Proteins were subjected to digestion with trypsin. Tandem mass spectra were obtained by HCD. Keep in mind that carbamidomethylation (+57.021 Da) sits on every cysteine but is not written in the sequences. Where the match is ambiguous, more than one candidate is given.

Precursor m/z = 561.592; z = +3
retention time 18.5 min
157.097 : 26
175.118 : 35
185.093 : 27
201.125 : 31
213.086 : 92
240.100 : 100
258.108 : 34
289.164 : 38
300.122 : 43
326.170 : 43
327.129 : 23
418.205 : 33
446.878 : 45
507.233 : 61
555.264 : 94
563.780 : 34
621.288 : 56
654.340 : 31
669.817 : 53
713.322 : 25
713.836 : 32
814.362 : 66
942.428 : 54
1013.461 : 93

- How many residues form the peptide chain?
  Number of residues: 14.

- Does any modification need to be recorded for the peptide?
  Negative.

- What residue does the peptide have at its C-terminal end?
  It is arginine (R).

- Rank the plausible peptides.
  EQSPDIAQCVHENR - 99%

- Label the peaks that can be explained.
  240.100	b2-H2O
555.264	y4
1013.461	y8
213.086	int PD
814.362	y6
507.233	y8^2
621.288	y10^2
942.428	y7
669.817	y11^2
446.878	y11^3
300.122	int SPD
326.170	int PDI
289.164	y2
175.118	y1
258.108	b2
563.780	y9^2
418.205	y3
654.340	y5
185.093	int SP
157.097	int SP-CO
713.322	y12^2
327.129	b3-H2O